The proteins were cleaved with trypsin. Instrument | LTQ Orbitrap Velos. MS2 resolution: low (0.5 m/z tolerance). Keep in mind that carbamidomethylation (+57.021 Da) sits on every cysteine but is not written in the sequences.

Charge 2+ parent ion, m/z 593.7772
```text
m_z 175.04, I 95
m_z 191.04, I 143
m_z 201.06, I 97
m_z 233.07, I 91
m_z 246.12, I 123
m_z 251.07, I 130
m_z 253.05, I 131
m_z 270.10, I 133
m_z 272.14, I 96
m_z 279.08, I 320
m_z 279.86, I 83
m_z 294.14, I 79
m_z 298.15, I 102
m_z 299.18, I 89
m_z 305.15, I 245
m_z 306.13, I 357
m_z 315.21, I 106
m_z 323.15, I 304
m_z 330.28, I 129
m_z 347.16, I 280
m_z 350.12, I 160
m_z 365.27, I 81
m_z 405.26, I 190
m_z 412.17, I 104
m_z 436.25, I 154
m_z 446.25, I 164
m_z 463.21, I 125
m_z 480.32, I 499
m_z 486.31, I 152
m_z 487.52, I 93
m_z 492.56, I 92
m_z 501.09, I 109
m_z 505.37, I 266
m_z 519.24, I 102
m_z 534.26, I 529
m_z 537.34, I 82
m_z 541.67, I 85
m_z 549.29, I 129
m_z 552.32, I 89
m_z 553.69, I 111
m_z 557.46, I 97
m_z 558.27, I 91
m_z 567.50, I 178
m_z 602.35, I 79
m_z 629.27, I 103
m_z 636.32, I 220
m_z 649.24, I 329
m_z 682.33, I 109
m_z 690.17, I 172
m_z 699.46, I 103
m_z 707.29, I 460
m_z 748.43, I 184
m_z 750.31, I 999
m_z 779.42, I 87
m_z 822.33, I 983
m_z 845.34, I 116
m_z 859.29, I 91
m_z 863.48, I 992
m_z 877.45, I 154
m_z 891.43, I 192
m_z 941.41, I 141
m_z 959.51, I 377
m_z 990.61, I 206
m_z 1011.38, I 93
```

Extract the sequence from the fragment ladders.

The neutral mass is 1185.540 Da for the 2+ precursor at m/z 593.7772.

Reading from the C-terminal end, the y series starts at water plus a proton (19.018):
y1 175.04: +156.02 = R
y2 246.12: +71.08 = A
y4 505.37: +259.25 = a gap (could be C(+57.02) + V, or K/Q + M, in either order)
y5 636.32: +130.95 = M
y6 707.29: +70.97 = A
y7 822.33: +115.04 = D
y8 959.51: +137.18 = H
How far from the last y ion to MH+? 227.04 = a gap (could be A + R, or K/Q + V, or L/I + N, in either order)

From a start of one proton (1.007), the b ions read from the N-terminal end:
b? 365.27: +364.26 = a gap, not read here
b? 480.32: +115.05 = D
b? 682.33: +202.01 = a gap (could be A + M, or D + S, or T + T, in either order)
b? 941.41: +259.08 = a gap (could be C(+57.02) + V, or K/Q + M, in either order)
Spacing between the final b ion and MH+ minus water: 227.13 = a gap (could be A + R, or K/Q + V, or L/I + N, in either order)

What the steps support is <gap 227.04>HDAM<gap 259.08>AR; they leave the rest open.

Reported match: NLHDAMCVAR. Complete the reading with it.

Gap 227.04 -> NL (227.127)
Gap 259.08 -> C(cam)V (259.099)
The whole peptide comes to 1185.538 Da, against 1185.540 measured.

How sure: confident, 99%
Assigned peaks: y1 (175.04), y2 (246.12), b3-H2O (347.16), b3 (365.27), b4-NH3 (463.21), b4 (480.32), y4 (505.37), b5-NH3 (534.26), y5 (636.32), b6 (682.33), y6 (707.29), y7 (822.33), b8 (941.41), y8 (959.51)